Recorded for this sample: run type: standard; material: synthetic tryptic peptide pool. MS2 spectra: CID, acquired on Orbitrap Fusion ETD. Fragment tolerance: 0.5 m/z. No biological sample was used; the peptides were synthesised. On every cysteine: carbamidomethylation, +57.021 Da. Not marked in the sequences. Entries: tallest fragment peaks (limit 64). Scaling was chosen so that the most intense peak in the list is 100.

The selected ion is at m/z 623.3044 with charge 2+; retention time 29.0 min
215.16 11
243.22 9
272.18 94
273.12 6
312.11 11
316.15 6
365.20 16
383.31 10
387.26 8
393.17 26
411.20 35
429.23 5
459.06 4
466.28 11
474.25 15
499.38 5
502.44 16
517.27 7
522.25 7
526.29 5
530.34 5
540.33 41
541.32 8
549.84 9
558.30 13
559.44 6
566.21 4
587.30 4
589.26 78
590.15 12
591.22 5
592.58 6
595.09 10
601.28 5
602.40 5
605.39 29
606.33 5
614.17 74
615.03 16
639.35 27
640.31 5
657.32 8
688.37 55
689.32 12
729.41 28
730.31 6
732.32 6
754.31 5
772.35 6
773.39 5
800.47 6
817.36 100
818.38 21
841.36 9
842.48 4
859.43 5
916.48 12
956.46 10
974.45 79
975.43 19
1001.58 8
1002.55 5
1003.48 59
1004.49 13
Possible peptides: {"EISVEVDSDPR": "99%"}
PTMs: none
Calculated mass: 1244.5885 Da
Precursor error: +4.6 ppm
Explained intensity: 77%
Backbone bonds with an ion: 8 of 10
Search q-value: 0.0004
Measured neutral mass: 1244.594 Da
Order not shown by the fragments: E1-I2, P10-R11
Ion assignments:
  215.16 a2
  243.22 b2
  272.18 y2
  312.11 b3-18
  387.26 y3
  411.20 b4-18
  429.23 b4
  474.25 y4
  502.44 y9(2+)
  530.34 a5
  540.33 b5-18
  541.32 b5-18 iso1
  558.30 b5
  559.44 b5 iso1
  589.26 y5
  590.15 y5 iso1
  614.17 precursor-18(2+)
  639.35 b6-18
  640.31 b6-18 iso1
  657.32 b6
  688.37 y6
  689.32 y6 iso1
  754.31 b7-18
  772.35 b7
  817.36 y7
  818.38 y7 iso1
  841.36 b8-18
  842.48 b8-18 iso1
  859.43 b8
  916.48 y8
  956.46 b9-18
  974.45 b9
  975.43 b9 iso1
  1003.48 y9
  1004.49 y9 iso1